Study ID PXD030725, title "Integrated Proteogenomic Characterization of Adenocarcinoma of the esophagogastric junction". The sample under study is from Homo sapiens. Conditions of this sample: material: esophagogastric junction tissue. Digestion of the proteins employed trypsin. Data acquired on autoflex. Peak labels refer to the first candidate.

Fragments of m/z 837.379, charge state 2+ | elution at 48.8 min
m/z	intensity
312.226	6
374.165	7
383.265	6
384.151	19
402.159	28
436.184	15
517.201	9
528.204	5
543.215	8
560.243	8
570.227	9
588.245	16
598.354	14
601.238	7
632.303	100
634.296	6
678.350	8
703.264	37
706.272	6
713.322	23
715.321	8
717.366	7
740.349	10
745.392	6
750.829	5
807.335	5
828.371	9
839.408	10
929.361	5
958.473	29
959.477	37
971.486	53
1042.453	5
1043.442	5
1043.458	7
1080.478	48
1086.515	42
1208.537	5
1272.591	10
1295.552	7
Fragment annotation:
374.165: a4
384.151: b4-H2O
402.159: b4
436.184: y3
517.201: DNTW internal
528.204: WDPE internal
560.243: a5
570.227: b5-H2O
588.245: b5
632.303: y5
703.264: b6
745.392: y6
828.371: prec-H2O 2+
929.361: b8
971.486: y8
1042.453: b9
1086.515: y9
1272.591: y10
Plausible peptides:
- ADNTWDPEIPVC(cam)EK	fairly confident
Modified residues: carbamidomethylation on C12
Matched intensity: 59%
Bonds covered: 6 of 13
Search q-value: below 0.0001
Order not shown by the fragments: A1-T4, P7-E8, P10-V11, C12-K14